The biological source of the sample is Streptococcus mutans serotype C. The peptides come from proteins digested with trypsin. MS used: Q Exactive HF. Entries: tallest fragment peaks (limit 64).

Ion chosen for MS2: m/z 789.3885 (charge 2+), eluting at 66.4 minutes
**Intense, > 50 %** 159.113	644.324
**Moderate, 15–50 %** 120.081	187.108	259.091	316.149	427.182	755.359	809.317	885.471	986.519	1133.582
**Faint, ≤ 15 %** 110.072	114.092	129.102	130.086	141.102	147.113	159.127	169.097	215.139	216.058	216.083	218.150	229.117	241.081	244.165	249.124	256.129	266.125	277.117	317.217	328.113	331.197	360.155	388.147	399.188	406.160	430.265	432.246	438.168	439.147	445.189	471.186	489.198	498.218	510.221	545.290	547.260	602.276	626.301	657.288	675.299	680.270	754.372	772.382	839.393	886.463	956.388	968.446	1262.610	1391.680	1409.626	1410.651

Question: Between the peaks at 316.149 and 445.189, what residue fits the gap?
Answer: gap=129.040; residue=glutamate (E); residue mass=129.043

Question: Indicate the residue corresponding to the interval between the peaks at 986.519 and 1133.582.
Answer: A gap of 147.063 fits phenylalanine (F), residue mass 147.068.

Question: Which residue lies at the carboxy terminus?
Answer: K (lysine).

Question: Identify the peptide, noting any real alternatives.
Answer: SVEEFTLQPDDVAK (prob. 0.99)

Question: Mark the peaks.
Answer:
y(1)	147.113
y(2)	218.150
y(3)	317.217
y(4)	432.246
y(6)	644.324
y(7)	772.382
y(8)	885.471
y(9)	986.519
y(10)	1133.582
y(11)	1262.610
y(12)	1391.680
b(2)	187.108
b(3)	316.149
b(4)	445.189
y(1)-H2O	129.102
y(1)-NH3	130.086
y(7)-H2O	754.372
y(7)-NH3	755.359
b(2)-H2O	169.097
b(4)-H2O	427.182
b(6)-H2O	675.299
a(2)	159.113
internal TL	215.139
internal VE	229.117
internal EE-H2O	241.081
internal FT	249.124
internal EE	259.091
internal EF	277.117
internal PDD	328.113
internal EEF-H2O	388.147
internal EEF	406.160
internal PDDVA	498.218
F immonium	120.081